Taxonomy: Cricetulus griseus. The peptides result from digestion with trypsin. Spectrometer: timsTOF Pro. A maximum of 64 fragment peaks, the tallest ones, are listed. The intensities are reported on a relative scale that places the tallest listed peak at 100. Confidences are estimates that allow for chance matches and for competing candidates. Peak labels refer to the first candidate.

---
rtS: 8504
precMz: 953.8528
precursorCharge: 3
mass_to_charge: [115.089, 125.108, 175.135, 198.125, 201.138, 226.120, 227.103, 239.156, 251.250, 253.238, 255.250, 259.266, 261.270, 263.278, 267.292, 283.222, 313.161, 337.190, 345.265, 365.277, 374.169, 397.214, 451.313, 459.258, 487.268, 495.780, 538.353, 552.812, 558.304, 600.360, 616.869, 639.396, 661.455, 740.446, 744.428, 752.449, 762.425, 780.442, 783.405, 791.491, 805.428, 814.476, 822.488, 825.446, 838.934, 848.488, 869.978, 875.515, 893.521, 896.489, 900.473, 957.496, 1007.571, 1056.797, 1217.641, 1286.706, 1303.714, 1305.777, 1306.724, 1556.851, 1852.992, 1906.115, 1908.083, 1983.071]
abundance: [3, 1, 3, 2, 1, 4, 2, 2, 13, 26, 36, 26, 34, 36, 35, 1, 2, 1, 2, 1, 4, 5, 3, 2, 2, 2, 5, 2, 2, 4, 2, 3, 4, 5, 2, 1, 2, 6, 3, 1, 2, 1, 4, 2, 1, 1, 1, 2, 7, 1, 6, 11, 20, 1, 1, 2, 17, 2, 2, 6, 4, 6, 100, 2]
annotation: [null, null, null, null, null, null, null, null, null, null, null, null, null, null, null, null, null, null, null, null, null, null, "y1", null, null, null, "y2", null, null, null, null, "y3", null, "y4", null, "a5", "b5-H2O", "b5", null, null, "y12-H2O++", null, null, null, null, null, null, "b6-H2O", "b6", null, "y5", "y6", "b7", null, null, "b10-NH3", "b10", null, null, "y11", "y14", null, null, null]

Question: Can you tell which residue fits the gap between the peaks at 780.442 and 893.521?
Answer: The separation is 113.079, consistent with leucine or isoleucine (L/I) at residue mass 113.084.

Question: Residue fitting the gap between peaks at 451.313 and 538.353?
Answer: The gap equals 87.040 and corresponds to serine (S), which has a residue mass of 87.032.

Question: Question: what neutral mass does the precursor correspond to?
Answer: Multiplying (m/z − 1.00728) by 3 gives a neutral mass of 2858.537 Da.

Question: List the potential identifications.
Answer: (tmtpro)-SISSTLNPQAPEFILGC(cam)TTSK(tmtpro) 0.99

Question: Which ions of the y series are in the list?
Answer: y1, y2, y3, y4, y5, y6, y11 and y14.

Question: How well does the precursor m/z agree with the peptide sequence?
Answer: The m/z should be 953.8521 in theory, so the error is +0.7 ppm.